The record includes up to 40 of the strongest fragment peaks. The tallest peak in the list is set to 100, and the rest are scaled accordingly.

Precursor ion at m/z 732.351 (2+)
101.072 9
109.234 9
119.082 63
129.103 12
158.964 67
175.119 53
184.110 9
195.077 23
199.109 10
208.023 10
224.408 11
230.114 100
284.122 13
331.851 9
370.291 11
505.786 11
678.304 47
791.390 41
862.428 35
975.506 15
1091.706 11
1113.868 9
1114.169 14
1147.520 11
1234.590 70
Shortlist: {"TQSGDLALTGETDR": "highly likely, 90%"}
Matched intensity: 55%; Measured neutral mass: 1462.687 Da; Residues the ladder does not order: T1-Q2, S3-D5, T9-D13
Assignments:
b2: 230.11
y12: 1234.59
y1: 175.12
y6: 678.30
y7: 791.39
y8: 862.43
y9: 975.51
imm(Q): 101.07

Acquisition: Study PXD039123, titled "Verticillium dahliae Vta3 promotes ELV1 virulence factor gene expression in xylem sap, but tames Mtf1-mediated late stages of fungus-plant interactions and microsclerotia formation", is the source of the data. In terms of species, the sample is from Verticillium dahliae JR2. The sample: strain: JR2; material: mycelium; medium: potato dextrose medium; time: 5 days growth; extract: GFP-Trap pull-down eluate. enzyme=trypsin. Instrument for these spectra: Q Exactive HF. Fragments with a clear isotope pattern were recalculated as singly charged ions.